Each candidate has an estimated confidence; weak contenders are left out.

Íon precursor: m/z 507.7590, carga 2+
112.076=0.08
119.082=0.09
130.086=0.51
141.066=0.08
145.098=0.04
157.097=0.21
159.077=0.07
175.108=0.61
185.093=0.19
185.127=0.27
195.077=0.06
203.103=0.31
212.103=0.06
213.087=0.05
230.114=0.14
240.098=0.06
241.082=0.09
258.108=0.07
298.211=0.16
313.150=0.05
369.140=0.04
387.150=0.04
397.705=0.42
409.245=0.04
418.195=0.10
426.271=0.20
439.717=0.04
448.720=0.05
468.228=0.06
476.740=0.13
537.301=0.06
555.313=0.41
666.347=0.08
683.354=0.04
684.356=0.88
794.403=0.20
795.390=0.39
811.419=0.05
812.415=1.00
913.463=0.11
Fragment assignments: 185.127 y1; 298.211 y2; 426.271 y3; 555.313 y4; 684.356 y5; 812.415 y6; 913.463 y7; 203.103 b2; 409.245 y3-NH3; 537.301 y4-H2O; 666.347 y5-H2O; 794.403 y6-H2O; 795.390 y6-NH3; 397.705 y6-H2O 2+; 448.720 y7-NH3 2+; 185.093 b2-H2O; 313.150 b3-H2O; 175.108 a2; 212.103 internal-TQ-H2O; 230.114 internal-TQ; 240.098 internal-QE-H2O; 258.108 internal-QE; 369.140 internal-QEE-H2O; 387.150 internal-QEE
Top hit: TTQEEQLR[Label:13C(6)15N(4)] (0.99)
PTMs: a heavy SILAC label on R8 | Precursor mass error: +1.7 ppm | Bonds covered: 7 of 7 | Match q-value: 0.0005 | From protein: Nucleoprotein TPR (TPR, P12270) | Location: 1536-1543 | Observed mass: 1013.503 Da | Order not shown by the fragments: none

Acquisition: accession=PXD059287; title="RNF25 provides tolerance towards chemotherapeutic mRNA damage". Origin (species): Homo sapiens. The protease here was trypsin. Peptides were fragmented with HCD and the spectra were recorded on Q Exactive Plus.